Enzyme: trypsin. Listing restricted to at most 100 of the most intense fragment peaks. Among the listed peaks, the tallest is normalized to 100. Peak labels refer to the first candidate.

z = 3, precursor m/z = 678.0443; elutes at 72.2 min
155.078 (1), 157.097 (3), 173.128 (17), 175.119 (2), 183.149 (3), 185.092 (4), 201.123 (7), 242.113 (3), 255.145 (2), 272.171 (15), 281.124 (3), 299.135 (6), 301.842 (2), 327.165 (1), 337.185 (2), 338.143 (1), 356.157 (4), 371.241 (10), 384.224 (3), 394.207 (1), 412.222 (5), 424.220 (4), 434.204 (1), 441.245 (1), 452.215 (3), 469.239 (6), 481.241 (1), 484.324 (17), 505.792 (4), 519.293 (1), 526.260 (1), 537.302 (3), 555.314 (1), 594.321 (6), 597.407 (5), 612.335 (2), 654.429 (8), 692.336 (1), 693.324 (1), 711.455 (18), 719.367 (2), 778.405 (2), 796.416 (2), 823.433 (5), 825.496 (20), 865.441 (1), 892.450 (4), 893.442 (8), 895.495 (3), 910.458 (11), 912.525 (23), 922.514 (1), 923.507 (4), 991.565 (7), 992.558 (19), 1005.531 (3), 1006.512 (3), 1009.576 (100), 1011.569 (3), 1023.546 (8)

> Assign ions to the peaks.
y10 = 1009.576, y9 = 912.525, y8 = 825.496, y10-17 = 992.558, y7 = 711.455, a2 = 173.128, y4 = 484.324, y2 = 272.171, b10 = 910.458, y3 = 371.241, y6 = 654.429, b11 = 1023.546, b10-17 = 893.442, b2 = 201.123, y10-18 = 991.565, internal-PSN = 299.135, b7-18 = 594.321, internal-PSNI = 412.222, y5 = 597.407, b10-18 = 892.450, internal-PS = 185.092, b5-18 = 424.220, internal-GPSN = 356.157, internal-PSN-18 = 281.124, internal-PS-28 = 157.097, b11-17 = 1006.512, b6-18 = 537.302, internal-SGP = 242.113, b11-18 = 1005.531, y9-17 = 895.495, b7 = 612.335, y2-17 = 255.145, y1 = 175.119, b9 = 796.416, b9-18 = 778.405, b4-18 = 327.165, internal-PSNGGL = 526.260, b6 = 555.314

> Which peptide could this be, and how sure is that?
SLSGPLGPSNIPSNGGLLVPR 99%

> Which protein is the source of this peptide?
Amidohydrolase-related domain-containing protein (SMACR_05765, A0A8S8ZPP5), residues 175 to 195.